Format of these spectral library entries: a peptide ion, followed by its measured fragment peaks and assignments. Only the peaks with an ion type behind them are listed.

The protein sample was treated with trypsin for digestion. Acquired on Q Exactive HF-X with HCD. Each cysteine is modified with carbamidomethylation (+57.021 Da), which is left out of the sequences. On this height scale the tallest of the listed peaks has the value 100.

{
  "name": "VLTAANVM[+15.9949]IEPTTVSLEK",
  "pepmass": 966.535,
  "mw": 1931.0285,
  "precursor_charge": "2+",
  "peak_list": [[129.104, 12, "y1-H2O"], [147.115, 11, "y1"], [173.095, 12, "internal-TA"], [185.168, 22, "a2"], [213.163, 28, "b2"], [244.133, 12, "internal-TAA"], [258.149, 8, "y2-H2O"], [276.160, 10, "y2"], [296.200, 17, "b3-H2O"], [314.211, 23, "b3"], [356.197, 8, "internal-AANV"], [357.216, 14, "internal-LTAA"], [358.177, 11, "internal-TAAN"], [367.239, 27, "b4-H2O"], [385.251, 10, "b4"], [389.244, 8, "y3"], [428.293, 9, "a5"], [438.281, 12, "b5-H2O"], [456.289, 19, "b5"], [476.278, 48, "y4"], [552.323, 10, "b6-H2O"], [553.307, 31, "b6-NH3"], [570.334, 23, "b6"], [575.350, 10, "y5"], [632.339, 8, "y11^2+"], [651.393, 11, "b7-H2O"], [652.377, 20, "b7-NH3"], [669.403, 27, "b7"], [676.398, 13, "y6"], [799.413, 11, "b8-NH3"], [816.436, 8, "b8"], [874.500, 100, "y8"], [957.520, 9, "parent-H2O^2+"], [985.533, 12, "y9-H2O"], [1003.543, 65, "y9"], [1116.628, 55, "y10"], [1199.666, 33, "y11-CH4SO"], [1263.664, 87, "y11"], [1298.742, 18, "y12-CH4SO"], [1362.736, 32, "y12"], [1412.780, 13, "y13-CH4SO"], [1476.779, 36, "y13"], [1547.821, 17, "y14"]]
}
How sure: 99%

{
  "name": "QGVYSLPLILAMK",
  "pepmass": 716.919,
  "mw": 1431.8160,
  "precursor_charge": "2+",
  "peak_list": [[101.073, 13, "a1"], [129.104, 19, "y1-H2O"], [130.088, 8, "y1-NH3"], [136.078, 100, "Y immonium"], [147.115, 27, "y1"], [168.079, 20, "b2-H2O"], [183.152, 13, "internal-LP-CO"], [186.090, 48, "b2"], [199.183, 16, "internal-LI-CO"], [201.127, 8, "internal-SL"], [211.147, 16, "internal-LP"], [227.178, 20, "internal-LI"], [257.165, 7, "a3"], [267.148, 14, "b3-H2O"], [268.133, 25, "b3-NH3"], [278.157, 22, "y2"], [285.159, 84, "b3"], [324.233, 15, "internal-LPL"], [349.194, 19, "y3"], [393.258, 8, "y7^2+"], [431.196, 9, "b4-NH3"], [437.318, 12, "internal-LPLI"], [462.281, 22, "y4"], [508.354, 16, "internal-PLILA"], [518.229, 12, "b5-NH3"], [575.366, 10, "y5"], [707.919, 42, "parent-H2O^2+"], [708.422, 47, "parent-H2O^2+ iso1"], [785.506, 93, "y7"], [840.468, 7, "b8-H2O"], [898.591, 19, "y8"], [953.559, 8, "b9-H2O"], [985.624, 38, "y9"], [1148.689, 40, "y10"], [1247.758, 7, "y11"]]
}
How sure: 90%

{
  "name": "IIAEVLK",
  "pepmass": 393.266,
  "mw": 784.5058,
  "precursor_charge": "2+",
  "peak_list": [[102.057, 2, "E immonium"], [129.104, 25, "y1-H2O"], [130.088, 15, "y1-NH3"], [147.115, 33, "y1"], [157.136, 6, "internal-IA-CO"], [185.131, 6, "internal-IA"], [199.183, 87, "a2"], [201.090, 16, "internal-AE"], [227.179, 16, "b2"], [229.122, 3, "internal-EV"], [242.189, 5, "y2-H2O"], [260.200, 36, "y2"], [300.159, 42, "internal-AEV"], [314.175, 9, "internal-IAE"], [342.208, 2, "internal-EVL"], [359.271, 14, "y3"], [413.245, 14, "internal-IAEV"], [470.305, 2, "y4-H2O"], [488.315, 7, "y4"], [526.326, 2, "b5"], [559.352, 100, "y5"], [672.439, 41, "y6"]]
}
How sure: 99%